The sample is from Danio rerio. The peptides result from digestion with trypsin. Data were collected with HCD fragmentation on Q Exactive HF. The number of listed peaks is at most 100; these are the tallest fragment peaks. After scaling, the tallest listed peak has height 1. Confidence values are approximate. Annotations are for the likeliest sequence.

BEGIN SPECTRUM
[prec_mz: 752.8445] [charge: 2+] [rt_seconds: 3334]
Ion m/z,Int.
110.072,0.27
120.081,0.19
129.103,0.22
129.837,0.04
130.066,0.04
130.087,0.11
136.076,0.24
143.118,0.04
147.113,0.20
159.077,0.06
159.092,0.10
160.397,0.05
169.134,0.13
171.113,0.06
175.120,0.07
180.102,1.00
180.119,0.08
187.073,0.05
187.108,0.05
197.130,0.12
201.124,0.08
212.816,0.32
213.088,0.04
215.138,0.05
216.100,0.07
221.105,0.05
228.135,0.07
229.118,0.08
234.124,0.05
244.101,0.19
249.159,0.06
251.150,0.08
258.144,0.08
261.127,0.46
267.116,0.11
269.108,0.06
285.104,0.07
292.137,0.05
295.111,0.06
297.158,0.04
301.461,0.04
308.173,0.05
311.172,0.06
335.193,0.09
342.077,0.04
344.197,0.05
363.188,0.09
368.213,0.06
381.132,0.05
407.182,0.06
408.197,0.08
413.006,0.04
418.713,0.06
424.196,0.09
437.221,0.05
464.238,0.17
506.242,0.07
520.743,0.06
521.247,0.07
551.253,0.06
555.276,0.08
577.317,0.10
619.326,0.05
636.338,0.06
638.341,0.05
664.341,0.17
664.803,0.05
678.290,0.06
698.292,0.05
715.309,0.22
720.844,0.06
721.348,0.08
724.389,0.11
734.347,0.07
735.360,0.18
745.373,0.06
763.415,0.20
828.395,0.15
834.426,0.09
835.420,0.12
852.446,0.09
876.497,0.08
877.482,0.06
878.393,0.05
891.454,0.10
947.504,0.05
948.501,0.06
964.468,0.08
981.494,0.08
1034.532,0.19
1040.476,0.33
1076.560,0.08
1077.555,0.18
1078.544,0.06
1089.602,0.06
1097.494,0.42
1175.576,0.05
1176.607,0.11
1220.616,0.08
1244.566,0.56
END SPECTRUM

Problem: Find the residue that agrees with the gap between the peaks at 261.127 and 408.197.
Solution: A residue mass of 147.068, that of phenylalanine (F), matches the observed gap of 147.070.

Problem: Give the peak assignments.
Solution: [(120.08, "Imm-F"), (129.10, "y1-H2O"), (130.09, "y1-NH3"), (136.08, "Imm-Y"), (147.11, "y1"), (197.13, "b2-CH4SO"), (261.13, "b2"), (335.19, "y3"), (344.20, "b3-CH4SO"), (408.20, "b3"), (520.74, "y9^2"), (521.25, "y9^2 isotope"), (555.28, "y5"), (715.31, "y6"), (720.84, "p-CH4SO^2"), (721.35, "p-CH4SO^2 isotope"), (828.40, "y7"), (1040.48, "y9"), (1097.49, "y10"), (1244.57, "y11")]

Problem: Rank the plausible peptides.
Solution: IM[+15.9949]FGPDIC[+57.0215]GYSTK (confident, 99%)

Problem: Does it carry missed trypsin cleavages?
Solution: No missed cleavages.

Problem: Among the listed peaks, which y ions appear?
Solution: y1, y3, y5, y6, y7, y9, y10 and y11.

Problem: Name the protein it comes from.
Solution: Calreticulin (calr3a, Q6PE26), residues 130 to 142 (shared; other genes: 1).

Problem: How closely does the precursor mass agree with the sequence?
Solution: Using the theoretical m/z of 752.8442, one obtains an error of +0.4 ppm.